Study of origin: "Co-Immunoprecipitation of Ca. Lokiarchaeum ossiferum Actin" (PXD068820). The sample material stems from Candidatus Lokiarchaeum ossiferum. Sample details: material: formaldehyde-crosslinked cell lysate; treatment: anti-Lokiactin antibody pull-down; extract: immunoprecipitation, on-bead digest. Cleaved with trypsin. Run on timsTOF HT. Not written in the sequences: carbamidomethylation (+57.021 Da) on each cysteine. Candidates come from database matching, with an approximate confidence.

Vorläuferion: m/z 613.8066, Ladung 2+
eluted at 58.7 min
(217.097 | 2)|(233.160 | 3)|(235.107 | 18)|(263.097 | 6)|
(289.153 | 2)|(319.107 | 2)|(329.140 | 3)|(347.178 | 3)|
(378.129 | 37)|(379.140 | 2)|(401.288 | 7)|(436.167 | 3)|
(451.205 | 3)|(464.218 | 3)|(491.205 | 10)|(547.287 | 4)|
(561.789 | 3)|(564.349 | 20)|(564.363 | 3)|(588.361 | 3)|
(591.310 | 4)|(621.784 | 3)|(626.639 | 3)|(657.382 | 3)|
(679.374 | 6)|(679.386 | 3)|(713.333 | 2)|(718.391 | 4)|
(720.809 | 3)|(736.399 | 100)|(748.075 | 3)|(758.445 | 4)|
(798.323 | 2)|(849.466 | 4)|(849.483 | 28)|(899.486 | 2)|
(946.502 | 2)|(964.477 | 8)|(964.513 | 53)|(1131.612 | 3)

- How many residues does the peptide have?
  10 amino acid residues.

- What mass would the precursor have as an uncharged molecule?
  It is 1225.599 Da, since (m/z − 1.00728) × 2 gives that value.

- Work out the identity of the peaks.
  401.288,y3 +LIR
564.349,y4 +Y
679.374,y5 +D
736.399,y6 +G
849.483,y7 +L
964.513,y8 +D
378.129,b3 +DFD
491.205,b4 +L
718.391,y6-H2O
946.502,y8-H2O
547.287,y9-H2O++
235.107,a2

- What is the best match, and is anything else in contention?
  DFDLGDYLIR
Estimated confidence: 0.99

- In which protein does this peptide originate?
  ABC transporter ATP-binding protein (NEF87_000986, A0ABY6HQ73), residues 36 to 45.

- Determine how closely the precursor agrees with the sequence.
  The theoretical value, m/z 613.8062, yields a relative error of +0.6 ppm.

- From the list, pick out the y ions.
  y3, y4, y5, y6, y7 and y8.

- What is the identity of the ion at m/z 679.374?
  The ion observed at m/z 679.374 is y5. It represents the last 5 residues (DYLIR), charge 1+.